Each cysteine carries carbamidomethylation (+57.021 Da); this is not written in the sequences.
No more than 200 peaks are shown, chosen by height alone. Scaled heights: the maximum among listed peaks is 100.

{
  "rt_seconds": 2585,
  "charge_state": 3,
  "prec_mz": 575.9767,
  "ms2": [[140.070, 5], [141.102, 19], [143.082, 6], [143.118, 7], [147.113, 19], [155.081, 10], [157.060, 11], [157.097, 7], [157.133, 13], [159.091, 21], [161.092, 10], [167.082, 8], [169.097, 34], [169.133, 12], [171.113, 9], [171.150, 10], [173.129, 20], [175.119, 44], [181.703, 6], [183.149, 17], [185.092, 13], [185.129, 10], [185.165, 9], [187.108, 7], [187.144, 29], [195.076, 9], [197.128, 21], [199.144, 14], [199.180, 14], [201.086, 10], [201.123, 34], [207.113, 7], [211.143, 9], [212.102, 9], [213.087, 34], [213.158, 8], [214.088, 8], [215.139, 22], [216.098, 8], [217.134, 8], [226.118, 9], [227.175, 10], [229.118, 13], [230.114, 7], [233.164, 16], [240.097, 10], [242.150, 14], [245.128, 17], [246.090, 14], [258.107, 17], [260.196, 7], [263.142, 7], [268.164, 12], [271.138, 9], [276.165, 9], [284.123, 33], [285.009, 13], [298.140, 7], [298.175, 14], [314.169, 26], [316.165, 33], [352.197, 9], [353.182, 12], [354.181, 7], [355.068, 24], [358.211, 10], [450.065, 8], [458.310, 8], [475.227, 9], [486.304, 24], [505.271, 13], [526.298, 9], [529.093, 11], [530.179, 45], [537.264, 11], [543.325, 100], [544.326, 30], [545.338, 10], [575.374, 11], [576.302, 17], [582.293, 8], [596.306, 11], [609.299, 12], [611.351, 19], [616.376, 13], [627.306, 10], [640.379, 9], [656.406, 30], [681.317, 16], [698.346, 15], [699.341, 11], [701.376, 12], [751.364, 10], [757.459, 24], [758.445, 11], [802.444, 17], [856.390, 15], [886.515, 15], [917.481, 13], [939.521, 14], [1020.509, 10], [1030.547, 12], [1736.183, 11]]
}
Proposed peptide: QLQEQAAAETIGPLTR (high)
Modifications: none | Elemental formula: C73H124N22O26 | Precursor mass error: +1.5 ppm | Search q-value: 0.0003 | Protein: Protein atp12, mitochondrial (MMYC01_210499, A0A175VP37) | Taxon: Madurella mycetomatis
Annotation:
y1 175.119
y2 276.165
y4 486.304
y5 543.325
y6 656.406
y7 757.459
y8 886.515
b2 242.150
b5 627.306
b6 698.346
y5-NH3 526.298
y9-H2O 939.521
b3-H2O 352.197
b3-NH3 353.182
b5-H2O 609.299
b6-NH3 681.317
b7-H2O 751.364
int(IGP) 268.164
int(QAA) 271.138
y5 M+1 544.326

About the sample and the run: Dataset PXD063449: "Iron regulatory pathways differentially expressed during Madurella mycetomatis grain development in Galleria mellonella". The biological source of the sample is Madurella mycetomatis. Experimental condition: strain: MM55; material: mycelia; treatment: iron limitation; time: 7 days; medium: iron-deplete yeast nitrogen base with glucose and glutamine, pH 6.5; extract: SDS lysate, FASP tryptic digest. The sample was digested using trypsin. Spectra were recorded on Q Exactive using HCD fragmentation.